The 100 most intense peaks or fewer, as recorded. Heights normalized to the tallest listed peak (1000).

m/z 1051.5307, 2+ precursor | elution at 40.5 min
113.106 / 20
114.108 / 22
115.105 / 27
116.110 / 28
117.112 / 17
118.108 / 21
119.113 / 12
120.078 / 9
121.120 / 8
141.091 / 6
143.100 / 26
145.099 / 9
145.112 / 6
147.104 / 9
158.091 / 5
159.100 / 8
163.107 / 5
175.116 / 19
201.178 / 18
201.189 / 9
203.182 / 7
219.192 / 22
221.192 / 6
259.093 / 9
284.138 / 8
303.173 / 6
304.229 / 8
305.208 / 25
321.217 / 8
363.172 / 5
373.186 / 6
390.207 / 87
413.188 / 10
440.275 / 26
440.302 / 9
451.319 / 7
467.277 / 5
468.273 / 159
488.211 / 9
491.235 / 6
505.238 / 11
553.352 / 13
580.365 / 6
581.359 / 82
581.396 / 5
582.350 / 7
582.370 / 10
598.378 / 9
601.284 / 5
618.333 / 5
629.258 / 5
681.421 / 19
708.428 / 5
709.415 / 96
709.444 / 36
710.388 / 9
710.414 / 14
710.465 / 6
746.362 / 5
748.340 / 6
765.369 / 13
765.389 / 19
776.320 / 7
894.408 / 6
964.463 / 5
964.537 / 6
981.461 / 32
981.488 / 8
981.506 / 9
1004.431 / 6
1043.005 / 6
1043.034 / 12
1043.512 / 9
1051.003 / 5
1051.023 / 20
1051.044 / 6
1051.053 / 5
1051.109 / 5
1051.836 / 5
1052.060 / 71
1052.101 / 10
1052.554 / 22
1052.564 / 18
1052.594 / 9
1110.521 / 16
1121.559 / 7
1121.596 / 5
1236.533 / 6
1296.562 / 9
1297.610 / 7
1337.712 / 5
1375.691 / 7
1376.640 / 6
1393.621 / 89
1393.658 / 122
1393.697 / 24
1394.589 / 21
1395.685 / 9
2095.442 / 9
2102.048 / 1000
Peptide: [iTRAQ8plex]-YIQPWESEFIDSQR, 0.99
Mods: an iTRAQ 8-plex tag on the N-terminus | Elemental formula: C89[13C]7H140N23[15N]O29 | Explained intensity: 70% | Cleavages seen: 11 of 13 | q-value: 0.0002 | Precursor neutral mass: 2101.047 Da | Residues the ladder does not order: S7-E8, F9-I10
Peak identities: 113.106 = tag reporter, 114.108 = tag reporter, 115.105 = tag reporter, 116.110 = tag reporter, 117.112 = tag reporter, 118.108 = tag reporter, 119.113 = tag reporter, 121.120 = tag reporter, 158.091 = y1-NH3, 175.116 = y1, 303.173 = y2, 373.186 = y3-NH3, 390.207 = y3, 440.275 = a1, 468.273 = b1, 488.211 = y4-NH3, 491.235 = y8²⁺, 505.238 = y4, 581.359 = b2, 601.284 = y5-NH3, 629.258 = internal PWESE, 681.421 = a3, 709.415 = b3, 710.414 = b3 iso1, 765.389 = y6, 776.320 = internal PWESEF, 981.461 = y8, 1043.005 = parent-NH3²⁺, 1043.512 = parent-NH3²⁺ iso1, 1110.521 = y9, 1121.596 = b6, 1296.562 = y10, 1393.621 = y11, 2102.048 = parent

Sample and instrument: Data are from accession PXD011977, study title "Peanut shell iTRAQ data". Organism: Arachis hypogaea. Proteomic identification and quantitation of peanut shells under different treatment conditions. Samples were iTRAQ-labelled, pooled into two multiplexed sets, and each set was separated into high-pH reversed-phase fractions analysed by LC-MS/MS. Recorded for this sample: run type: fraction series; material: shell; extract: high-pH reversed-phase peptide fraction; itraq channels: mixed treatment conditions. The peptides come from proteins digested with trypsin. For these measurements the instrument was TripleTOF 5600.